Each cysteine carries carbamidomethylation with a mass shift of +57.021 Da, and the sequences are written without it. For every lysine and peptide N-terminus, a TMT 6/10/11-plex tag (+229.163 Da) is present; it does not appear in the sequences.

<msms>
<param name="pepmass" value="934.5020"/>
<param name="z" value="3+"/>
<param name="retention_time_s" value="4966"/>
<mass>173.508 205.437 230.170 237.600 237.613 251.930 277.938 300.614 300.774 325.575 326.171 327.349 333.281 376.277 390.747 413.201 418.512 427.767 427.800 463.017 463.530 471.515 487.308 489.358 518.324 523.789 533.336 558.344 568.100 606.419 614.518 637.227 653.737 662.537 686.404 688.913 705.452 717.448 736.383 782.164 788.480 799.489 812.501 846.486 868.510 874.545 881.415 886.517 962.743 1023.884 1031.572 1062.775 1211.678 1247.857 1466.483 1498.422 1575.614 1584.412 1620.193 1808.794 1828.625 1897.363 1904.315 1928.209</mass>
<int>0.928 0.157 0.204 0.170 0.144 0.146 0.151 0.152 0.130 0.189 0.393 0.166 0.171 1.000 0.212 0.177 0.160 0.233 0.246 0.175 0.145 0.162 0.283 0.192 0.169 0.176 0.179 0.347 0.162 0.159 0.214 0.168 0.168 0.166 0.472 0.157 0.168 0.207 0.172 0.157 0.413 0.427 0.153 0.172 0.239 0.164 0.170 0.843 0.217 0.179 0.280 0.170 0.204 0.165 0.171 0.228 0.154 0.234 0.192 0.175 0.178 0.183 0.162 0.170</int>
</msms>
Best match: ASVAQLSPLDSETLENEANNIK
Confidence in the match: secure, 99%
Next best: none
Mods: only the fixed ones; Molecular formula: C114[13C]8H203N29[15N]2O43; Calculated mass: 2800.4860 Da; Precursor error: -0.7 ppm; Protein match: Laminin subunit gamma-1 (LAMC1, P11047); Taxon: Homo sapiens; Neutral mass: 2800.484 Da; Cleavage: one end was not made by the enzyme; Order not shown by the fragments: A1-V3, P8-D10, S11-E15, N16-E17
Assignments: 230.170 [whole tag], 326.171 [PLD internal], 376.277 [y1], 413.201 [SPLD internal], 487.308 [b3], 489.358 [y2], 558.344 [b4], 686.404 [b5], 717.448 [y4], 788.480 [y5], 799.489 [b6], 868.510 [b7-18], 886.517 [b7], 1031.572 [y7], 1211.678 [b10]

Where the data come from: Organism: Homo sapiens. The sample: material: pituitary tumour tissue; clinical group: non-functioning pituitary tumour; extract: TiO2 phosphopeptide enrichment; tmt channels: non-invasive/non-recurrent (126), invasive (127, 129), recurrent (130); fraction: bRPLC fraction 4. Proteolysis: trypsin. Acquired on LTQ Orbitrap with HCD.